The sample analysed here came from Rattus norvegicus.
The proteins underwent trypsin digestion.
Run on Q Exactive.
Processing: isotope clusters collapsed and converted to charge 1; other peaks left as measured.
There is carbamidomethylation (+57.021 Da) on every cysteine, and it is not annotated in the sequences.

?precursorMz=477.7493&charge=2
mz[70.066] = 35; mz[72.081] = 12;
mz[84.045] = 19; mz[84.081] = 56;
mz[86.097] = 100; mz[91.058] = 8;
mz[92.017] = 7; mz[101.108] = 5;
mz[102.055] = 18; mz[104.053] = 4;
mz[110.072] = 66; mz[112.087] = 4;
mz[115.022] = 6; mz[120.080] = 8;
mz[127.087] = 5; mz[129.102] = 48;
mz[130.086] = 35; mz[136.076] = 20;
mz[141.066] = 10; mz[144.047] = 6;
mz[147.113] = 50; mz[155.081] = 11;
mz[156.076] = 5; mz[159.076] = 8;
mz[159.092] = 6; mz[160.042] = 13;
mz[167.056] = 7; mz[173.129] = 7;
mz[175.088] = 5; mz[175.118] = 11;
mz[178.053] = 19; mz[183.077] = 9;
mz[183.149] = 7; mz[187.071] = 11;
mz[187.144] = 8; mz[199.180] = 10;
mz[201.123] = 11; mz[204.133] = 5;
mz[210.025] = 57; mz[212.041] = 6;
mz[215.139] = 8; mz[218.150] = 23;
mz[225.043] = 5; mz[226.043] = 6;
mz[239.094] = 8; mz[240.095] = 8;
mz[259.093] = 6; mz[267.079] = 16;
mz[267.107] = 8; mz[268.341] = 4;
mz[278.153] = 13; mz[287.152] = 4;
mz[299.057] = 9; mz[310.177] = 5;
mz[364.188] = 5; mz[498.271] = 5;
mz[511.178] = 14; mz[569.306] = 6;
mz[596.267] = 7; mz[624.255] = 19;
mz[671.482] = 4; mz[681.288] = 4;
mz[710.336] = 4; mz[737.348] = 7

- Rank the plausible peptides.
  HEDELLAK [0.98]

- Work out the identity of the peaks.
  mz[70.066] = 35 [unassigned]; mz[72.081] = 12 [unassigned];
mz[84.045] = 19 [immonium E-H2O]; mz[84.081] = 56 [immonium K-NH3];
mz[86.097] = 100 [immonium L/I]; mz[91.058] = 8 [unassigned];
mz[92.017] = 7 [unassigned]; mz[101.108] = 5 [immonium K];
mz[102.055] = 18 [immonium E]; mz[104.053] = 4 [unassigned];
mz[110.072] = 66 [immonium H]; mz[112.087] = 4 [unassigned];
mz[115.022] = 6 [unassigned]; mz[120.080] = 8 [unassigned];
mz[127.087] = 5 [unassigned]; mz[129.102] = 48 [y1-H2O+];
mz[130.086] = 35 [y1-NH3+]; mz[136.076] = 20 [unassigned];
mz[141.066] = 10 [unassigned]; mz[144.047] = 6 [unassigned];
mz[147.113] = 50 [y1+]; mz[155.081] = 11 [unassigned];
mz[156.076] = 5 [unassigned]; mz[159.076] = 8 [unassigned];
mz[159.092] = 6 [unassigned]; mz[160.042] = 13 [unassigned];
mz[167.056] = 7 [unassigned]; mz[173.129] = 7 [unassigned];
mz[175.088] = 5 [unassigned]; mz[175.118] = 11 [unassigned];
mz[178.053] = 19 [unassigned]; mz[183.077] = 9 [unassigned];
mz[183.149] = 7 [unassigned]; mz[187.071] = 11 [unassigned];
mz[187.144] = 8 [unassigned]; mz[199.180] = 10 [unassigned];
mz[201.123] = 11 [y2-NH3+]; mz[204.133] = 5 [unassigned];
mz[210.025] = 57 [unassigned]; mz[212.041] = 6 [unassigned];
mz[215.139] = 8 [unassigned]; mz[218.150] = 23 [y2+];
mz[225.043] = 5 [unassigned]; mz[226.043] = 6 [unassigned];
mz[239.094] = 8 [unassigned]; mz[240.095] = 8 [unassigned];
mz[259.093] = 6 [unassigned]; mz[267.079] = 16 [unassigned];
mz[267.107] = 8 [b2+]; mz[268.341] = 4 [unassigned];
mz[278.153] = 13 [unassigned]; mz[287.152] = 4 [unassigned];
mz[299.057] = 9 [unassigned]; mz[310.177] = 5 [unassigned];
mz[364.188] = 5 [unassigned]; mz[498.271] = 5 [unassigned];
mz[511.178] = 14 [b4+]; mz[569.306] = 6 [unassigned];
mz[596.267] = 7 [a5+]; mz[624.255] = 19 [b5+];
mz[671.482] = 4 [unassigned]; mz[681.288] = 4 [unassigned];
mz[710.336] = 4 [unassigned]; mz[737.348] = 7 [b6+]

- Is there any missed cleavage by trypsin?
  No site was missed.

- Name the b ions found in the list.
  b2, b4, b5 and b6.